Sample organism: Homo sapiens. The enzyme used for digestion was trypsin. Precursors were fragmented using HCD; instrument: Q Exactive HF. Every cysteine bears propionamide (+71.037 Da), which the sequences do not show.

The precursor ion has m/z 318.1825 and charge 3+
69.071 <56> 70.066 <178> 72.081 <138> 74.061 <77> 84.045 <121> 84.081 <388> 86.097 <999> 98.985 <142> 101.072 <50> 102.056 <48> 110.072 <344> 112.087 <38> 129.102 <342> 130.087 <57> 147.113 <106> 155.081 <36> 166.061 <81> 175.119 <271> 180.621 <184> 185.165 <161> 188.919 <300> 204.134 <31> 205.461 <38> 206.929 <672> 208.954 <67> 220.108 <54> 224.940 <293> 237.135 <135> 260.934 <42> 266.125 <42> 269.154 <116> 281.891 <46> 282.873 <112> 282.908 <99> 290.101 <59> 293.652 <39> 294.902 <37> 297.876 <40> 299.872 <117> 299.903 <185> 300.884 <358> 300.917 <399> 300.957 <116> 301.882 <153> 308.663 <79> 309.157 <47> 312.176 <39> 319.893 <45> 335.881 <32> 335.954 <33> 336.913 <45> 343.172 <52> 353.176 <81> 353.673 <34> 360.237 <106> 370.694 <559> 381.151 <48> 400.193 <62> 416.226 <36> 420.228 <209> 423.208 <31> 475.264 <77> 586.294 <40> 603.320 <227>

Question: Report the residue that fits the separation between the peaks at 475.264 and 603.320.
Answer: The separation is 128.056, consistent with glutamine (Q) at residue mass 128.059.

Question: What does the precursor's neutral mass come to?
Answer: (m/z − 1.00728) × 3 = 951.526 Da.

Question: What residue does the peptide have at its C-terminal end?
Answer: Arginine, i.e. R.

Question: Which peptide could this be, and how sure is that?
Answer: IVHQDGKR (secure)

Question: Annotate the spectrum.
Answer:
Imm-V	72.081
Imm-Q-NH3	84.045
Imm-K-NH3	84.081
Imm-L/I	86.097
Imm-Q	101.072
Imm-H	110.072
Imm-R-NH3	112.087
y1	175.119
y3++	180.621
a2	185.165
y5-NH3++	293.652
parent-H2O+++	312.176
y3	360.237
y6++	370.694
int(HQD)	381.151
y7++	420.228
y4	475.264
y5-NH3	586.294
y5	603.320